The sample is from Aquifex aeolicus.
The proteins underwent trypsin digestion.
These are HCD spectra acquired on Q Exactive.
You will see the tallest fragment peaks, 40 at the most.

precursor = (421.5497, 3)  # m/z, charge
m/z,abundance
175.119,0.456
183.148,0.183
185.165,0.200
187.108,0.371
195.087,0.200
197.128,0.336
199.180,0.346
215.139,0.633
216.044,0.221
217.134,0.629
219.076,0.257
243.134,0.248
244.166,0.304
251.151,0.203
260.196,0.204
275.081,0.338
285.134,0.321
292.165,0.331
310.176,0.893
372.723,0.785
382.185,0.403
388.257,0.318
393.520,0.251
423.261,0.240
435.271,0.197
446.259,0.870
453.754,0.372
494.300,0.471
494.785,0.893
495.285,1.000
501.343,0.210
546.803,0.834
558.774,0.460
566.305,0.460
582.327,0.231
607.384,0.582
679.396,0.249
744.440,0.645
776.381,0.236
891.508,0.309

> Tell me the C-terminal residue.
Lysine, i.e. K.

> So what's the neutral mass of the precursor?
1261.627 Da; that is (m/z − 1.00728) times 3.

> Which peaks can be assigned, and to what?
{"310.18": "y2 +YK", "423.26": "y3 +I", "494.30": "y4 +A", "607.38": "y5 +I", "744.44": "y6 +H", "372.72": "y6^2", "891.51": "y7 +F", "446.26": "y7^2", "494.79": "y8^2 +P", "275.08": "b2 +NC(+57.02)", "558.77": "b9^2", "292.17": "y2-H2O", "382.19": "internal-PFH", "435.27": "internal-HIAI", "566.31": "internal-PFHIA", "679.40": "internal-PFHIAI", "495.29": "y8^2 13C"}

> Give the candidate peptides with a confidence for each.
NC(+57.02)PFHIAIYK - confident, 99%

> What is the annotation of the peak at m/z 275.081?
The peak at m/z 275.081 is assigned to b2, which represents the first 2 residues (NC), charge 1+.

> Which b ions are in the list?
b2 and b9.

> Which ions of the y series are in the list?
y2, y3, y4, y5, y6, y7 and y8.